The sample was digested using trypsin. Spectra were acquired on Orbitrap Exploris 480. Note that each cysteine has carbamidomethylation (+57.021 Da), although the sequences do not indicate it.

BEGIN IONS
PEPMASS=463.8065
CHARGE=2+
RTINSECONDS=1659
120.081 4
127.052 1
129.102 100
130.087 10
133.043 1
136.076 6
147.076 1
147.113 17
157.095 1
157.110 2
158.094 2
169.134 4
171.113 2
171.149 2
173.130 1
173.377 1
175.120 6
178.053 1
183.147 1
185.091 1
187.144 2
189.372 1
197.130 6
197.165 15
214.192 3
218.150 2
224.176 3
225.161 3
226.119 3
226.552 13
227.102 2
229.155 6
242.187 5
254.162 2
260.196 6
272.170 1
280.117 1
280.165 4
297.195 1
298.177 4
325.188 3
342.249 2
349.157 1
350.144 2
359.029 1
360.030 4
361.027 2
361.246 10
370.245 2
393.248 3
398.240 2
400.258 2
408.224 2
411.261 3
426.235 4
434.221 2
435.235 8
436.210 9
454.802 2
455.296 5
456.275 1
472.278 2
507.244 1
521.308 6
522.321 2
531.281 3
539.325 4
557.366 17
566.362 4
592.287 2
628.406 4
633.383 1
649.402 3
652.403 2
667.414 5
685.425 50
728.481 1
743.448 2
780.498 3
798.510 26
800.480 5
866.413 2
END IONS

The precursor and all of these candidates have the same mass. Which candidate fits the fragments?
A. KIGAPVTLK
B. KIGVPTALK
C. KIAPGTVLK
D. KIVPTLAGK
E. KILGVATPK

(A)

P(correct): 99%
Peak annotations:
mz,ion
129.10,y1-H2O
130.09,y1-NH3
147.11,y1
214.19,a2
224.18,b2-H2O
225.16,b2-NH3
226.12,int. GAP
242.19,b2
260.20,y2
280.17,int. PVT-H2O
298.18,int. PVT
325.19,int. GAPV
342.25,a4
361.25,y3
370.25,b4
411.26,int. PVTL
454.80,precursor-H2O(2+)
455.30,precursor-NH3(2+)
557.37,y5
566.36,b6
628.41,y6
649.40,b7-H2O
667.41,b7
685.43,y7
780.50,b8
798.51,y8